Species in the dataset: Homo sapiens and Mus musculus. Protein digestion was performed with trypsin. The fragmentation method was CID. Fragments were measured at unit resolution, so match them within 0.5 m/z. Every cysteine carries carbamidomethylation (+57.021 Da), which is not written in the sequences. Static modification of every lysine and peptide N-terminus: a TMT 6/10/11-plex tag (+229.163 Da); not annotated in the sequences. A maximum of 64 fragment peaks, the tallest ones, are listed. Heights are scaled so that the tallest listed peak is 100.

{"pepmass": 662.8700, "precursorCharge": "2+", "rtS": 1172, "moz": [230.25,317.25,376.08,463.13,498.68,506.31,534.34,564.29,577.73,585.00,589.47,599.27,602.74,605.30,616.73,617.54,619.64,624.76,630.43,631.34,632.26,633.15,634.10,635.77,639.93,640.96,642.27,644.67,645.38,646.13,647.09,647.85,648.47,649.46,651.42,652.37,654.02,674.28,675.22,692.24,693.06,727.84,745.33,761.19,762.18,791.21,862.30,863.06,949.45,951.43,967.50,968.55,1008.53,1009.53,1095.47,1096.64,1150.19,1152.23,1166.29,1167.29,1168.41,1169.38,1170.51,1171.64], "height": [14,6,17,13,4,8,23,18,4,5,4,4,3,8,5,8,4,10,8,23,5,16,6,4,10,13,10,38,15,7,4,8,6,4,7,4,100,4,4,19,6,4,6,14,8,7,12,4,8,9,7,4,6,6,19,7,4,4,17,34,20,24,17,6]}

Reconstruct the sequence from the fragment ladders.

Given a precursor m/z of 662.8700 and a charge of 2+, the neutral mass equals 1323.725 Da.

y ladder from the C-terminus, baseline water + proton = 19.018:
y1 376.08: +357.06 = K(+229.16)
y2 463.13: +87.05 = S
y3 564.29: +101.16 = T
y4 692.24: +127.95 = Q
y5 791.21: +98.97 = V
y6 951.43: +160.22 = C(+57.02)
y7 1008.53: +57.10 = G
How far from the last y ion to MH+? 316.20 = S with the terminal +229.16

b series, N-terminal residue first, counted from a proton (1.007):
b1 317.25: +316.24 = S with the terminal +229.16
b3 534.34: +217.09 = a gap (could be C(+57.02) + G, in either order)
b4 633.15: +98.81 = V
b5 761.19: +128.04 = Q
b6 862.30: +101.11 = T
b7 949.45: +87.15 = S
Interval from the last b ion to the full peptide (MH+ less H2O): 357.27 = K(+229.16)

The matching sequence is SGCVQTSK, which has a calculated mass of 1323.722 Da.

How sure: secure
Annotation:
- 654.02: p-H2O++
- 534.34: b3+
- 692.24: y4+
- 564.29: y3+
- 376.08: y1+
- 633.15: b4+
- 761.19: b5+
- 463.13: y2+
- 862.30: b6+
- 951.43: y6+
- 949.45: b7+
- 506.31: a3+
- 762.18: b5+ 13C
- 791.21: y5+
- 1008.53: y7+
- 317.25: b1+
- 693.06: y4+ 13C
- 634.10: b4+ 13C
- 675.22: y4-NH3+
- 674.28: y4-H2O+